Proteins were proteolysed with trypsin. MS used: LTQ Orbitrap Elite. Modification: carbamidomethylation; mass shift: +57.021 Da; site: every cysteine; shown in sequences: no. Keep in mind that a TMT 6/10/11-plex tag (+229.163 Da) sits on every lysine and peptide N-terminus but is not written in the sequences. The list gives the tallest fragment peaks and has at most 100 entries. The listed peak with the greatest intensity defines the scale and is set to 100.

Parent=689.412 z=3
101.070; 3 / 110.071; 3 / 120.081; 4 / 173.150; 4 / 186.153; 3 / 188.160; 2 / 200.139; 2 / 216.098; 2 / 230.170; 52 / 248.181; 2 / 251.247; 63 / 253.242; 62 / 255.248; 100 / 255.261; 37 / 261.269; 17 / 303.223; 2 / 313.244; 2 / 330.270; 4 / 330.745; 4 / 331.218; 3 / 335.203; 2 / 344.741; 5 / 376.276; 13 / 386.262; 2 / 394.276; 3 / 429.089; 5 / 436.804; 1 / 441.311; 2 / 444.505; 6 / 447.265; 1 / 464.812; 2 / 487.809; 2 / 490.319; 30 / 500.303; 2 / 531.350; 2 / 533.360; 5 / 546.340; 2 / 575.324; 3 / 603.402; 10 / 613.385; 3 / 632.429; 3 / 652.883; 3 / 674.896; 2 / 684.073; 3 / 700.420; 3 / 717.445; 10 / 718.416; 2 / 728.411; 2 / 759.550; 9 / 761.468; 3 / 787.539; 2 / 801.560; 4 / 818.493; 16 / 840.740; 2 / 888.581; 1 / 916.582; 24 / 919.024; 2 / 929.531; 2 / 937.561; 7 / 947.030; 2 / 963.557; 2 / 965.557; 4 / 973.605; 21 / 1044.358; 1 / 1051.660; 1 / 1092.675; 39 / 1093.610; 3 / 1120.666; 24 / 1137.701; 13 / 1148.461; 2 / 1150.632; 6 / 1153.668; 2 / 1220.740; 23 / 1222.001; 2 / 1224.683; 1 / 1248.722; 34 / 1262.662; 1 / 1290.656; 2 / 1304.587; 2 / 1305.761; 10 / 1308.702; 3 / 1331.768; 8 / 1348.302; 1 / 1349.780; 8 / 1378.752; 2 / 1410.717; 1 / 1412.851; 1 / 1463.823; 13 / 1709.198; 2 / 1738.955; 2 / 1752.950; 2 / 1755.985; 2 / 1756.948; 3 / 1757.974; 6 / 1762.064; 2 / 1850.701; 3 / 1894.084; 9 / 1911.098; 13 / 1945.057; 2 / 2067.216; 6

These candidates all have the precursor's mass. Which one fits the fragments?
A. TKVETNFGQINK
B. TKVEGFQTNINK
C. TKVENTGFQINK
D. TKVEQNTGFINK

B (TKVEGFQTNINK). For the b and y ions, the match counts are 11 for A, 18 for B, 11 for C and 11 for D.

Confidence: 99%
Matched peaks:
mz,ion
101.07,immonium Q
120.08,immonium F
230.17,whole tag
303.22,a1+
331.22,b1+
344.74,b2++
376.28,y1+
394.28,b3++
490.32,y2+
603.40,y3+
700.42,y4-NH3+
717.45,y4+
759.55,a3+
787.54,b3+
818.49,y5+
916.58,b4+
929.53,y6-NH3+
973.61,b5+
1092.68,a6+
1093.61,y7+
1120.67,b6+
1150.63,y8+
1220.74,a7+
1248.72,b7+
1262.66,y9-NH3+
1331.77,b8-H2O+
1349.78,b8+
1378.75,y10+
1463.82,b9+